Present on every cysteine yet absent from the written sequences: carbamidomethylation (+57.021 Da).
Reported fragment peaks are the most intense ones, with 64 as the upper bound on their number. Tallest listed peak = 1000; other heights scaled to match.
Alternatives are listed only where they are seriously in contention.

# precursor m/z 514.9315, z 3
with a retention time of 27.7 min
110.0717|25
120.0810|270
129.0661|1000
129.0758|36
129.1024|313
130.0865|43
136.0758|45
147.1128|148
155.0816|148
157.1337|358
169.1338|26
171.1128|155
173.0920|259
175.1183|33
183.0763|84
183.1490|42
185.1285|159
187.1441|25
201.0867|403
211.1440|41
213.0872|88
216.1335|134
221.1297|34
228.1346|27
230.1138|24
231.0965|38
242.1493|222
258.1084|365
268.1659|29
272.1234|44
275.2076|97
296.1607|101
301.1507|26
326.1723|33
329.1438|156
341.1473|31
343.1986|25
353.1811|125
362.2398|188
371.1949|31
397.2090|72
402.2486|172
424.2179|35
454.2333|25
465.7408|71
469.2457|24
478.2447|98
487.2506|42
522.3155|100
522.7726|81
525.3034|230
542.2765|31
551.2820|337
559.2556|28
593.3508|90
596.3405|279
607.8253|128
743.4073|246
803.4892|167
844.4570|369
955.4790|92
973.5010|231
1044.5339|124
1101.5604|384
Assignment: GAEALGAETFAYSKK (confidence 0.99)
Modified residues: none; Chemical formula: C69H107N17O23; Calculated mass: 1541.7726 Da; Intensity explained: 82%; Backbone bonds with an ion: 13 of 14; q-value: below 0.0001; Organism: Caulobacter vibrioides; Residues the ladder does not order: G1-A2
Interpreted peaks: 120.08 (Imm-F) | 129.07 (b2) | 129.10 (y1-H2O) | 130.09 (y1-NH3) | 136.08 (Imm-Y) | 147.11 (y1) | 157.13 (internal AL-CO) | 171.11 (internal LG) | 173.09 (internal AE-CO) | 183.08 (internal AE-H2O) | 185.13 (internal AL) | 201.09 (internal AE) | 213.09 (internal ET-H2O) | 216.13 (internal SK) | 230.11 (a3) | 231.10 (internal ET) | 242.15 (internal ALG) | 258.11 (b3) | 272.12 (internal AEA) | 275.21 (y2) | 301.15 (a4) | 329.14 (b4) | 362.24 (y3) | 371.19 (internal EALG) | 424.22 (b5-H2O) | 478.24 (y8-H2O++) | 487.25 (y8++) | 522.77 (y9++) | 525.30 (y4) | 542.28 (y10-H2O++) | 551.28 (y10++) | 596.34 (y5) | 607.83 (y11++) | 743.41 (y6) | 844.46 (y7) | 973.50 (y8) | 1044.53 (y9) | 1101.56 (y10)

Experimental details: Taxon: Caulobacter vibrioides. The proteins underwent trypsin digestion. Measured on Q Exactive Plus (HCD).